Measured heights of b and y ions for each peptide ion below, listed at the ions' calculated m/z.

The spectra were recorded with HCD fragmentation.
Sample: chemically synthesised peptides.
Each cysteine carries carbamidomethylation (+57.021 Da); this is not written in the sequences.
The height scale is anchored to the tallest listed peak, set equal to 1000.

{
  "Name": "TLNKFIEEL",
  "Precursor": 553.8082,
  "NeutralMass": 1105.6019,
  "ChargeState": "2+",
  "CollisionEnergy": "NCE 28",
  "peak_mz": [132.1019,215.1390,261.1445,329.1819,423.7396,457.2769,488.2609,604.3453,650.3396,717.4294,778.4345,846.4720,892.4775,975.5146,1005.5615],
  "int": [640,530,120,60,90,130,60,280,50,350,120,530,1000,350,50],
  "annotation": ["y1","b2","y2","b3","b7²⁺","b4","b8²⁺","b5","y5","b6","y6","b7","y7","b8","y8"]
}

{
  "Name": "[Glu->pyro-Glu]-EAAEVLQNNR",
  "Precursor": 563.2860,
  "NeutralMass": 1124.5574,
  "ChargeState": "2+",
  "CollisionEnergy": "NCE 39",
  "peak_mz": [175.1190,183.0764,254.1135,289.1619,322.6774,383.1561,403.2048,482.2245,531.2634,644.3475,743.4158,872.4584],
  "int": [240,40,210,90,10,430,310,60,590,1000,390,60],
  "annotation": ["y1","b2","b3","y2","y5²⁺","b4","y3","b5","y4","y5","y6","y7"]
}

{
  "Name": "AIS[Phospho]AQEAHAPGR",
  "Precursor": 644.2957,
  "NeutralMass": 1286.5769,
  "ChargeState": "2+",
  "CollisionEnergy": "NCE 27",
  "peak_mz": [175.1190,329.1932,400.2303,468.7359,537.2892,552.2351,608.3263,737.3689,865.4275,936.4646,959.3983],
  "int": [770,1000,410,410,400,300,470,410,480,160,180],
  "annotation": ["y1","y3","y4","y9²⁺","y5","y10²⁺","y6","y7","y8","y9","b9"]
}

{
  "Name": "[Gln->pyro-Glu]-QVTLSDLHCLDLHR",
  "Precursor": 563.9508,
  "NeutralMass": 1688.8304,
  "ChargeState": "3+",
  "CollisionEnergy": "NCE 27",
  "peak_mz": [175.1190,211.1077,312.1554,425.2619,475.7349,512.2715,532.2769,540.2889,589.7904,633.3064,653.3729,689.8484,740.3825,813.4036,950.4625],
  "int": [20,20,120,30,80,20,110,30,150,1000,20,250,130,40,10],
  "annotation": ["y1","b2","b3","y3","y7²⁺","b5","y8²⁺","y4","y9²⁺","y10²⁺","y5","y11²⁺","b7","y6","y7"]
}

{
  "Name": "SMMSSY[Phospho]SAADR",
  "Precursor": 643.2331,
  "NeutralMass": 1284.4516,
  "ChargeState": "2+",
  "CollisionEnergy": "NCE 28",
  "peak_mz": [175.1190,219.0798,290.1459,350.1203,361.1830,425.1606,432.2201,437.1523,468.6766,519.2521,534.1968,599.7170,762.2818,849.3138,936.3459,1067.3864],
  "int": [90,560,40,70,60,80,50,30,130,120,270,30,160,390,1000,490],
  "annotation": ["y1","b2","y2","b3","y3","y7²⁺","y4","b4","y8²⁺","y5","y9²⁺","y10²⁺","y6","y7","y8","y9"]
}

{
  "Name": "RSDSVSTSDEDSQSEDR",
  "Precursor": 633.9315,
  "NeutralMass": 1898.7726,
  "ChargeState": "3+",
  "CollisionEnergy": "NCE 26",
  "peak_mz": [175.1190,290.1459,316.6536,359.1674,361.1592,419.1885,446.1994,506.2205,545.2678,632.2998,634.2791,721.3111,733.3475,820.3795,836.3381,935.4065,965.3807,1064.4491,1080.4076,1167.4396,1266.5081],
  "int": [160,310,200,110,120,270,230,750,720,440,1000,590,520,380,590,510,220,280,350,150,90],
  "annotation": ["y1","y2","b6²⁺","b3","y6²⁺","y3","b4","y4","b5","b6","y5","y6","b7","b8","y7","b9","y8","b10","y9","y10","b12"]
}

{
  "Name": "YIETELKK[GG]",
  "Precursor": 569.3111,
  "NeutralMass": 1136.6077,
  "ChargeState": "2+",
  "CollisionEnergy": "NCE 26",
  "peak_mz": [261.1557,277.1547,389.2507,406.1973,431.2375,487.7795,502.3347,507.2449,631.3774,636.2875,732.4250,749.3716,861.4677,974.5517],
  "int": [50,370,80,90,20,30,110,20,100,20,330,10,1000,70],
  "annotation": ["y1","b2","y2","b3","y6²⁺","y7²⁺","y3","b4","y4","b5","y5","b6","y6","y7"]
}